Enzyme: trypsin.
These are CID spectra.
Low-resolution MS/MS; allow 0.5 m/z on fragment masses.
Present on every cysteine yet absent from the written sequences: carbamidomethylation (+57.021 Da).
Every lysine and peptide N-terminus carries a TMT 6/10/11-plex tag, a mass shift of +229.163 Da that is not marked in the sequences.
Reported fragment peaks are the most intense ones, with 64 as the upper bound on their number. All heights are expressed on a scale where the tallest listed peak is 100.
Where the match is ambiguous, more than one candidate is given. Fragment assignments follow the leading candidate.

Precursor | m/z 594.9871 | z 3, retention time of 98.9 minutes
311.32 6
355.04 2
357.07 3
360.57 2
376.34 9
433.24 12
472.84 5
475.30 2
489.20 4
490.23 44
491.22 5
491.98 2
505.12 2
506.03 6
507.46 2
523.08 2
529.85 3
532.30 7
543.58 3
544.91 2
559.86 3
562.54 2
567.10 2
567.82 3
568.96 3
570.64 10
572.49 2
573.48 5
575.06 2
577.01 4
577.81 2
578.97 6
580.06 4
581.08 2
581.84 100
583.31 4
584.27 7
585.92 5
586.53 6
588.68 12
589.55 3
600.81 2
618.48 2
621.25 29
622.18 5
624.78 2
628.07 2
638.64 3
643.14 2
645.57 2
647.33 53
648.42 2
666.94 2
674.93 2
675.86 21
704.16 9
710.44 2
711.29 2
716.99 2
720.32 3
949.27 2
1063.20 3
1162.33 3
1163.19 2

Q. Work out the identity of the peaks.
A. y(1) 376.34 | y(2) 433.24 | y(3) 490.23 | b(8)(2+) 532.30 | b(9)(2+) 581.84 | y(4) 621.25 | y(4)+i 622.18 | b(10)(2+) 647.33 | b(11)(2+) 675.86 | b(12)(2+) 704.16 | y(5) 720.32

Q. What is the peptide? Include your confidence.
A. TDEGLGFNVMGGK
Chance of being right: 0.99
Close rivals: none